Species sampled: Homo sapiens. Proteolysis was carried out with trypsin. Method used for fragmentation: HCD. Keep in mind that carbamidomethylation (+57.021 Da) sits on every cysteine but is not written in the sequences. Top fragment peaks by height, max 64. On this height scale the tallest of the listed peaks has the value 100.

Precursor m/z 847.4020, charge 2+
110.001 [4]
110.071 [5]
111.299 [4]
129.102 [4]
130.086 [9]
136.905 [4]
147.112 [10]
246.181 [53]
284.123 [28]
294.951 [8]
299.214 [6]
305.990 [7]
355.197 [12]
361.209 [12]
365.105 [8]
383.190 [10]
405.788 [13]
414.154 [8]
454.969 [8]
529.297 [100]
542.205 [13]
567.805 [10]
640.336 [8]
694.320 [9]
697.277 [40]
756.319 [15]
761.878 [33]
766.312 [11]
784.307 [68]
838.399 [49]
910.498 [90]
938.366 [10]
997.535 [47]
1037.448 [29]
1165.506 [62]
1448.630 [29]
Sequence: [Acetyl]-ETGTEHSPGVQPADVK [secure, 99%]
Modifications: acetylation on the N-terminus; Formula: C71H112N20O28; Theoretical neutral mass: 1692.7955 Da; Mass error: -3.6 ppm; From protein: Mth938 domain-containing protein (AAMDC, Q9H7C9); Position in protein: 40-55; Measured neutral mass: 1692.789 Da; Residues whose order the peaks leave open: T2-E5, P8-V10, P12-A13
Annotated peaks: [(147.112, "y1+"), (246.181, "y2+"), (361.209, "y3+"), (529.297, "y5+"), (910.498, "y9+"), (997.535, "y10+"), (567.805, "y11++"), (761.878, "y15++"), (697.277, "b6+"), (784.307, "b7+"), (1037.448, "b10+"), (1165.506, "b11+"), (1448.630, "b14+"), (129.102, "y1-H2O+"), (130.086, "y1-NH3+"), (640.336, "y6-NH3+"), (542.205, "b5-H2O+"), (756.319, "a7+"), (838.399, "parent-H2O++"), (284.123, "internal PAD"), (383.190, "internal PADV"), (110.071, "immonium H")]